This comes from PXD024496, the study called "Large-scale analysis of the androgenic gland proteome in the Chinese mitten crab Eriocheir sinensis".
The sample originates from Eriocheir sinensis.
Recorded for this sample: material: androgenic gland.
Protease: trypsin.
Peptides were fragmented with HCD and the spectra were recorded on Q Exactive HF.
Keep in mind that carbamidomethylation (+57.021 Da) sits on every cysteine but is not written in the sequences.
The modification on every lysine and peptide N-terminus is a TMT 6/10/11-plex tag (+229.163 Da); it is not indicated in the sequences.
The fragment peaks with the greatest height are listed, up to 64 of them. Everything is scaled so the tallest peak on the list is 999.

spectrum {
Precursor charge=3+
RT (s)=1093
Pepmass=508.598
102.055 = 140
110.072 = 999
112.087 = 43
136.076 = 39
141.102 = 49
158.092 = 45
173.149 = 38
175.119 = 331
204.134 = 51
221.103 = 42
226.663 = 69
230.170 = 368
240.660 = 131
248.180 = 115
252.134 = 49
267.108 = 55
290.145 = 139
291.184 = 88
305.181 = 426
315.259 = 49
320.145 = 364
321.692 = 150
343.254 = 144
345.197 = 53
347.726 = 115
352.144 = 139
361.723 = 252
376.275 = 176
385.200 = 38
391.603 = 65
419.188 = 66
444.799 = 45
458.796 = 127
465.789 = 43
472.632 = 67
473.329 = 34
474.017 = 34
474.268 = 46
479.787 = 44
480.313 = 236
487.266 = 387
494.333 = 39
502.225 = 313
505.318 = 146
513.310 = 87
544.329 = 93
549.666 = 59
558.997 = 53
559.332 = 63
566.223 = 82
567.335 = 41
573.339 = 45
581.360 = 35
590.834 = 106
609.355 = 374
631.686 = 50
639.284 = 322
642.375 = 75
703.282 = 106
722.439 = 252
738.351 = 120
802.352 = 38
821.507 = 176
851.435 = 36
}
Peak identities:
ion	m/z
y1 +R	175.12
y2 +D	290.15
y3 +E	419.19
y4 +M(+15.99)	566.22
y5 +H	703.28
y5^2+	352.14
y6 +V	802.35
b1 +I	343.25
b2 +H	480.31
b2^2+	240.66
b3 +E	609.36
b3^2+	305.18
b4 +L	722.44
b4^2+	361.72
b5 +V	821.51
b6^2+ +H	479.79
y1-NH3	158.09
y4-CH4SO	502.23
y5-CH4SO	639.28
y5-CH4SO^2+	320.15
y6-CH4SO	738.35
y7-CH4SO	851.44
a1	315.26
a3	581.36
parent-CH4SO^3+	487.27
internal HE	267.11
immonium E	102.06
immonium H	110.07
immonium R-NH3	112.09
tag ion	230.17
Possible sequences:
1. IHELVHM(+15.99)EDR | 99%
PTMs: oxidation on M7 | Elemental formula: C62[13C]4H107N18[15N]O20S | Explained intensity: 72% | Bond coverage: 9 of 9 | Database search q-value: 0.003 | Source protein: Cryptocyanin (A0A0A6ZD98)